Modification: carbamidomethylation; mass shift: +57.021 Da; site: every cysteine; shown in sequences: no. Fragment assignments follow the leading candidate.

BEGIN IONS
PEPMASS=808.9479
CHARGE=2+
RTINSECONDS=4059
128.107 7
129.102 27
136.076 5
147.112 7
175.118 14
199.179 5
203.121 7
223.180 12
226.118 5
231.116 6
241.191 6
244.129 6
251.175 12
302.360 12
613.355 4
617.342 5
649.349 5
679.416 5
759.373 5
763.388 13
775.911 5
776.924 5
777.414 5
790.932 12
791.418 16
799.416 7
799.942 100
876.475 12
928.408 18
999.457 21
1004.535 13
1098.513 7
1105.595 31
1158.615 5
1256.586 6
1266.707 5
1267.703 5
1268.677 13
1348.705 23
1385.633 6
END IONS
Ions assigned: y1 +K 147.11, y6 649.35, y7 +N 763.39, y8 +L 876.48, y9 +Q 1004.54, y11²⁺ +KT 617.34, y12 +D 1348.71, b5 613.36, y1-H2O 129.10, b2-H2O 251.18, a1 128.11, a2 241.19, parent-H2O²⁺ 799.94, int DK 244.13
ID: (ac)-IIDKTQLNSSSLQK - 0.99
Modifications: acetylation on the N-terminus; Formula: C69H121N19O25; Monoisotopic mass: 1615.8781 Da; Matched intensity: 49%; Protein match: Serine/threonine-protein kinase MARK2 (MARK2, Q7KZI7); Protein positions: 83-96; Species: Homo sapiens

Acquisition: The origin of the sample is Homo sapiens. Sample details: material: cultured breast cancer cells. Enzyme used for proteolysis: trypsin. Which fragmentation method? HCD.